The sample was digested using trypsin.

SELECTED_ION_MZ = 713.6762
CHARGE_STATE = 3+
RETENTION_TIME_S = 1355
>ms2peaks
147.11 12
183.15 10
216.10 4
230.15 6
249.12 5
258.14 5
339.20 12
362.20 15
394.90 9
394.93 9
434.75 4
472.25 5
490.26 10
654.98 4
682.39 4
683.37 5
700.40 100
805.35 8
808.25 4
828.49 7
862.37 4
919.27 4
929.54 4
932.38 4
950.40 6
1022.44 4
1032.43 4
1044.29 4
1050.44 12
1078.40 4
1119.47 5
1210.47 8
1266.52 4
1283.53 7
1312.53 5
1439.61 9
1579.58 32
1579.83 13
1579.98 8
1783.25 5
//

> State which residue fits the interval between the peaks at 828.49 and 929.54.
A gap of 101.05 fits threonine (T), residue mass 101.05.

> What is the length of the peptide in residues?
The peptide has 18 residues.

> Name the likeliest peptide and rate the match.
1. EFDRQEGSTC[Carbamidomethyl]TKPIQSQK - 99%

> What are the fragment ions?
- y6+, 700.40
- y3+, 362.20
- b9+, 1050.44
- y1+, 147.11
- internal-PIQ, 339.20
- y4+, 490.26
- b12+, 1439.61
- b10+, 1210.47
- b6+, 805.35
- y7+, 828.49
- internal-TK, 230.15
- y6-NH3+, 683.37
- y2-NH3+, 258.14
- y4-H2O+, 472.25
- a2+, 249.12
- b9-H2O+, 1032.43
- b8-NH3+, 932.38
- y8+, 929.54
- internal-QS, 216.10
- b7+, 862.37
- y6-H2O+, 682.39